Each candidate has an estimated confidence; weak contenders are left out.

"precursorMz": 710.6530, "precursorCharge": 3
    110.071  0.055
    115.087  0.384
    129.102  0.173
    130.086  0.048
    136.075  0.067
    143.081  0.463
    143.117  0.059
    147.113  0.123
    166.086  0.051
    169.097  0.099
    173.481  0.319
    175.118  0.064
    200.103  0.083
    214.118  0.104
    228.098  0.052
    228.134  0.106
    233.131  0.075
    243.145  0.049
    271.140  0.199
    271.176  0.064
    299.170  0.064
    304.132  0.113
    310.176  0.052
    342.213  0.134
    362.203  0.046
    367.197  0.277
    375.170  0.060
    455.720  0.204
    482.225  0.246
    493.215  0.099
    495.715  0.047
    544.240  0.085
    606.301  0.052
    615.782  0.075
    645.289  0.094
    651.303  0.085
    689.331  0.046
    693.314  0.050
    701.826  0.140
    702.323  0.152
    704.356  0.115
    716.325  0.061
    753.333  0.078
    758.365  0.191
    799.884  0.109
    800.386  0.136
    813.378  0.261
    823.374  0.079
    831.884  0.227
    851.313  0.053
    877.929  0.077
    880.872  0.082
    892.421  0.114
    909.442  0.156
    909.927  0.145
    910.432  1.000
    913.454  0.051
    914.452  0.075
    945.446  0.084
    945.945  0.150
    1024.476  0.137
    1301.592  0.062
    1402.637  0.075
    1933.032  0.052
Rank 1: AAAGVM[Oxidation]ITASHNPPAY[Phospho]N[Deamidated]GYK
Estimated probability: 65%
Not ruled out: AAAGVM[Oxidation]ITAS[Phospho]HNPPAYNGYK isolated at M+1 (10%); AAAGVM[Oxidation]IT[Phospho]ASHNPPAYNGYK isolated at M+1 (10%); something else (15%)
Protein: phosphoglucomutase (alpha-D-glucose-1,6-bisphosphate-dependent) (K1I37_19615, T0BS99)
Position in protein: 141-160
Neutral mass: 2128.937 Da
Fragment matches, taking the likeliest candidate:
110.071,immonium H
115.087,a2+
129.102,y1-H2O+
130.086,y1-NH3+
136.075,immonium Y
143.081,b2+
147.113,y1+
200.103,internal-AAG
214.118,b3+
228.134,internal-AGV
243.145,a4+
271.140,b4+
299.170,internal-AAGV
304.132,internal-GVM[Oxidation]
310.176,y2+
367.197,y3+
375.170,internal-AGVM[Oxidation]
482.225,y4+
880.872,y15++

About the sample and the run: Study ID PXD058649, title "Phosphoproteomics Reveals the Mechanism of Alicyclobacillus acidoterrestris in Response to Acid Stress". Sample source (organism): Alicyclobacillus acidoterrestris. The sample: material: cells; medium: AAM medium. Proteolysis was carried out with trypsin. MS/MS on Q Exactive HF, fragmentation by HCD.